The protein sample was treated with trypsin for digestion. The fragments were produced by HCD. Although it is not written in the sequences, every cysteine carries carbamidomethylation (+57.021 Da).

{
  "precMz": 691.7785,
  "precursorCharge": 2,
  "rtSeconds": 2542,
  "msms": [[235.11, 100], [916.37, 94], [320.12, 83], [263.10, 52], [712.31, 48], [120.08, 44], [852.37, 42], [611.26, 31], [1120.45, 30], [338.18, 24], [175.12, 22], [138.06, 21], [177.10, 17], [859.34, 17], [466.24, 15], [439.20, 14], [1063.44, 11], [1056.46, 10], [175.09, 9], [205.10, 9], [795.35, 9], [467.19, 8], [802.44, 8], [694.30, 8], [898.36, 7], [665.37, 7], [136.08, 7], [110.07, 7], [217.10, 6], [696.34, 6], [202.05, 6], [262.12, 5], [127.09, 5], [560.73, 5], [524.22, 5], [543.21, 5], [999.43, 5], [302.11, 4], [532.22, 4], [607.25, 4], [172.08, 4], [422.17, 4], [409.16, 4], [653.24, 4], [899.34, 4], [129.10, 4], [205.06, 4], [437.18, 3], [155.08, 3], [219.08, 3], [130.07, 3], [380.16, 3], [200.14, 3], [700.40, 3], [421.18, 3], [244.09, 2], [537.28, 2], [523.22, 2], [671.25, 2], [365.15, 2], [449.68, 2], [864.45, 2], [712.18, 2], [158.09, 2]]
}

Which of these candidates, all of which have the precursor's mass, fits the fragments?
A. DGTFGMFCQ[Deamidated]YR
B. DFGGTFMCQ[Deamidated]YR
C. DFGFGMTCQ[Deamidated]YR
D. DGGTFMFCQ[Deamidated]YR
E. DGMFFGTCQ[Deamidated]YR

C, i.e. DFGFGMTCQ[Deamidated]YR.

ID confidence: 0.99
Marked peaks: 175.12: y1 +R | 338.18: y2 +Y | 859.34: y6 | 916.37: y7 +G | 1063.44: y8 +F | 532.22: y8(2+) | 1120.45: y9 +G | 560.73: y9(2+) | 263.10: b2 +DF | 320.12: b3 +G | 467.19: b4 +F | 524.22: b5 +G | 158.09: y1-17 | 898.36: y7-18 | 899.34: y7-17 | 449.68: y7-18(2+) | 523.22: y8-18(2+) | 302.11: b3-18 | 235.11: a2 | 439.20: a4 | 177.10: int. FG-28 | 205.10: int. FG | 262.12: int. GFG | 437.18: int. FGMT | 120.08: imm. F | 136.08: imm. Y